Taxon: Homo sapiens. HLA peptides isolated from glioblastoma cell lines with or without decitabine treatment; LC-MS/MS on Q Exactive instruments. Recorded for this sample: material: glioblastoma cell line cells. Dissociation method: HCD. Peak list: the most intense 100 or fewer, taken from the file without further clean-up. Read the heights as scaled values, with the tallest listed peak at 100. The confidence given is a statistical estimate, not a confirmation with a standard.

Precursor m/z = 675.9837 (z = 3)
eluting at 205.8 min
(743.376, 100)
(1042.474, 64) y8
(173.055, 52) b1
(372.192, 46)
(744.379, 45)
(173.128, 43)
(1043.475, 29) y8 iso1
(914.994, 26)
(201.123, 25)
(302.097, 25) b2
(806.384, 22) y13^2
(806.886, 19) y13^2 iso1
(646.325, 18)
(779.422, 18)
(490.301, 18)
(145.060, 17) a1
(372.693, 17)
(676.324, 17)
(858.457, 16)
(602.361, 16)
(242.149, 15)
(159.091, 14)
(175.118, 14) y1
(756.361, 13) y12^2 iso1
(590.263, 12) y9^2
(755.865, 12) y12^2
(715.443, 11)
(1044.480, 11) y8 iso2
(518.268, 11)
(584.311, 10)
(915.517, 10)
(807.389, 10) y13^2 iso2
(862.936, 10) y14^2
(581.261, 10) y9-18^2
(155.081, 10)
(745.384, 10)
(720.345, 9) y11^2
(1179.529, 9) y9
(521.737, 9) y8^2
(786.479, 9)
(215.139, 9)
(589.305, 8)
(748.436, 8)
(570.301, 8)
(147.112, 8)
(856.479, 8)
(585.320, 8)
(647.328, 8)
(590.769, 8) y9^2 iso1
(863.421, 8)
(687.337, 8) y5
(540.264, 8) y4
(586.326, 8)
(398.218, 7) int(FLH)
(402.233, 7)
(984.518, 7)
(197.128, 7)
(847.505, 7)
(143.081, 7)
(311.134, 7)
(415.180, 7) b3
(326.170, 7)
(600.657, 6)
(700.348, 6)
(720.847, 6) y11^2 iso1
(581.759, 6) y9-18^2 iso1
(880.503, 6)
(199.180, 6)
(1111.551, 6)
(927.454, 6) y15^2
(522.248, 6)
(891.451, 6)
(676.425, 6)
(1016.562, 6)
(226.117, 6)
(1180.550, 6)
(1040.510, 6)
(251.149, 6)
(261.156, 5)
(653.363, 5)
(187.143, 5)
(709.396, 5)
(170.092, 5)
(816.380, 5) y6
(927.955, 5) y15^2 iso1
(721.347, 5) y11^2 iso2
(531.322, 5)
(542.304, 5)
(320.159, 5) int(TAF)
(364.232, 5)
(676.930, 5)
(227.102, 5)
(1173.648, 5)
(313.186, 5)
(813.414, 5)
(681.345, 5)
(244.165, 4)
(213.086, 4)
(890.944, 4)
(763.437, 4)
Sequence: (+43.01)-EELTAFLHPEEFPHMR
Est. probability: 99%
Chemical formula: C91H132N24O27S | Calculated mass: 2024.9414 Da | Precursor mass error: -6.0 ppm | Intensity explained: 35% | Protein match: Reticulocalbin-3 (RCN3, Q96D15) | Species: Homo sapiens | Measured neutral mass: 2024.929 Da | Residues the ladder does not order: F6-L7, P9-E10, P13-M15